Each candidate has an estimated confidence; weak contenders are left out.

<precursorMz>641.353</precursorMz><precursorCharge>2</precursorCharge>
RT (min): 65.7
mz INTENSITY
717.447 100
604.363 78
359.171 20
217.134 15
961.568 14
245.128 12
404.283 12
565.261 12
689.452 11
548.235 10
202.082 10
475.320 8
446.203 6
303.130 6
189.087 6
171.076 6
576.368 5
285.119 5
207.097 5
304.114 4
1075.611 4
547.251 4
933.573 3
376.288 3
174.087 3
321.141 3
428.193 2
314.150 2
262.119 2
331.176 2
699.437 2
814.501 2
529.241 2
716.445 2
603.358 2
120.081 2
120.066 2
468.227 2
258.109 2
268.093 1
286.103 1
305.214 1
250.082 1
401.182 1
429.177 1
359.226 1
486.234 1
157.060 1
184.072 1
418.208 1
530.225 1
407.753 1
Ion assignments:
  120.066 y1+
  120.081 imm(F)
  174.087 int(NS-CO)
  184.072 int(NS-H2O)
  189.087 y2-H2O+
  202.082 int(NS)
  207.097 y2+
  217.134 int(PF-CO)
  245.128 int(PF)
  262.119 int(FN)
  303.130 y3-H2O+
  304.114 y3-NH3+
  305.214 cleaved tag
  321.141 y3+
  359.171 int(PFN)
  376.288 a1+
  404.283 b1+
  446.203 int(PFNS)
  475.320 b2+
  547.251 y5-H2O+
  548.235 y5-NH3+
  565.261 y5+
  576.368 a3+
  604.363 b3+
  689.452 a4+
  699.437 b4-H2O+
  717.447 b4+
  814.501 b5+
  933.573 a6+
  961.568 b6+
  1075.611 b7+
Match: [TMTpro]-VAEIPFNST (99%)
Modifications: a TMTpro tag on the N-terminus; Formula: C52[13C]7H93N11[15N]2O18; Monoisotopic mass: 1280.6937 Da; Explained intensity: 90%; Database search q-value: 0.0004; Precursor neutral mass: 1280.691 Da; Residues the ladder does not order: none

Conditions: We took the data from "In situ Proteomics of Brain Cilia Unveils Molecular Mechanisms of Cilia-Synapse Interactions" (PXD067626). Organism: Mus musculus. Sample conditions: extract: streptavidin-enriched biotinylated proteins; fraction: fraction 5. The sample was digested using trypsin. The data were collected using HCD fragmentation.